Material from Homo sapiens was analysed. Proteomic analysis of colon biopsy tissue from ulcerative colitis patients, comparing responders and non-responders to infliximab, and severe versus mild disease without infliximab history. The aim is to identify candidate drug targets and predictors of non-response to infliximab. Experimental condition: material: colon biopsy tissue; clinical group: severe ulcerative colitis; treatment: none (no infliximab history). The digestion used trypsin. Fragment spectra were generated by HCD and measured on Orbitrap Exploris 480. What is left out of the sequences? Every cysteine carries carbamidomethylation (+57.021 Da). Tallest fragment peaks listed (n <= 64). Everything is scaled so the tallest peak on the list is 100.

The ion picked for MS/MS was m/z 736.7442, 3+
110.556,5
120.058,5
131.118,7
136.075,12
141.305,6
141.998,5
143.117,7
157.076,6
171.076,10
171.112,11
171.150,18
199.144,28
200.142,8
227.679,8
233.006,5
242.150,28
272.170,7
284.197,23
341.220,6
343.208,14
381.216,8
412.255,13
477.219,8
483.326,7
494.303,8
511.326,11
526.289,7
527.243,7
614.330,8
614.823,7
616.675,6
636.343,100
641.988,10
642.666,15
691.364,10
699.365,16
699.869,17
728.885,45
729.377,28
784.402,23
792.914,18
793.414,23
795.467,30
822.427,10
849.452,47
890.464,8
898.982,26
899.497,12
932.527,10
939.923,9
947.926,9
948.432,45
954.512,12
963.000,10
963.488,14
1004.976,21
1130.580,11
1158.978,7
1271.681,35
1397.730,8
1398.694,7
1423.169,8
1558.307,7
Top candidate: GLLQVLQGQPGGQHPLLEAPR, confident, 99%
Molecular formula: C98H162N30O28
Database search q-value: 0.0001
Protein: Coiled-coil domain-containing protein 88B (CCDC88B, A6NC98)
Position in protein: 473-493
Measured neutral mass: 2207.211 Da
Marked peaks:
a2	143.117
b2	171.112
LQ internal	242.150
y2	272.170
b3	284.197
LQV internal	341.220
y3	343.208
b4	412.255
PGGQH internal	477.219
a5	483.326
b5	511.326
y12²⁺	636.343
y13-H2O²⁺	691.364
y14²⁺	728.885
y15-NH3²⁺	784.402
y15²⁺	792.914
y15²⁺ 13C	793.414
y7	795.467
y16²⁺	849.452
y17²⁺	898.982
y8	932.527
y18-NH3²⁺	954.512
y12	1271.681